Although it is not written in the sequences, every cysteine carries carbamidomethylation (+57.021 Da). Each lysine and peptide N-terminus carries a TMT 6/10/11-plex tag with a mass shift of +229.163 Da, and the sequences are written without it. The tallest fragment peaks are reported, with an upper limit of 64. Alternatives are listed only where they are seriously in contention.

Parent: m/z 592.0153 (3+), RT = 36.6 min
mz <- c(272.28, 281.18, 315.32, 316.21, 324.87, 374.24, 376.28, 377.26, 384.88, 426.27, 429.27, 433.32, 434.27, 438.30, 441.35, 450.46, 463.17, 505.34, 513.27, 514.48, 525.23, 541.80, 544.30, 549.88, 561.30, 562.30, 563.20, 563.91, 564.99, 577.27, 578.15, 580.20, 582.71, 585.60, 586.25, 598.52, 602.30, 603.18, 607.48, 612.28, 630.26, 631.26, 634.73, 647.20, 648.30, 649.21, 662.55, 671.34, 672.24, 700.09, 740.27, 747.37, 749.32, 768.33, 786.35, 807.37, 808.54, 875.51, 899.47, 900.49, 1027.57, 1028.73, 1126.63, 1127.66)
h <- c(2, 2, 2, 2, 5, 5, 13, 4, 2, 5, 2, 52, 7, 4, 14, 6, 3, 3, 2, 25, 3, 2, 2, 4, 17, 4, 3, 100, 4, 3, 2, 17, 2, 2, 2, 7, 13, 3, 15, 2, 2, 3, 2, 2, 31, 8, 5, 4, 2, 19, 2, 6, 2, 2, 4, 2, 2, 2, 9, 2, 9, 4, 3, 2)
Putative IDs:
* LMQPSLQVSQGK	very high, 99%
Error: +0.9 ppm | Explained intensity: 79% | Backbone bonds with an ion: 8 of 11 | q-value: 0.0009 | Protein: Glutathione S-transferase LANCL1 (LANCL1, O43813) | Protein's organism: Homo sapiens | Stretches of unproven order: L1-Q3, P4-S5
Fragment assignments:
y3^2: 281.18
y5^2: 374.24
y1: 376.28
y1 13C: 377.26
y2: 433.32
y2 13C: 434.27
y6^2: 438.30
b6-H2O^2: 441.35
b6^2: 450.46
b7-H2O^2: 505.34
b7^2: 514.48
y3: 561.30
y3 13C: 562.30
b8^2: 563.91
b3: 602.30
b3 13C: 603.18
b9^2: 607.48
y4: 648.30
y4 13C: 649.21
b11^2: 700.09
y5: 747.37
b5-H2O: 768.33
b5: 786.35
y6: 875.51
b6: 899.47
b6 13C: 900.49
b7: 1027.57
b7 13C: 1028.73
b8: 1126.63
b8 13C: 1127.66

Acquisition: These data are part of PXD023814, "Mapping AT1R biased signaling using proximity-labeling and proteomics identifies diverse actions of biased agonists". Organism of origin: Homo sapiens. Conditions of this sample: material: cells (streptavidin-enriched proximity-labeled proteins); genotype: doxycycline-inducible AT1R-APEX overexpression; extract: biotin-streptavidin enrichment; method: TMT multiplexed labeling, Orbitrap. Proteolytic enzyme: trypsin. Fragmentation used: CID. MS2 resolution: low (0.5 m/z tolerance).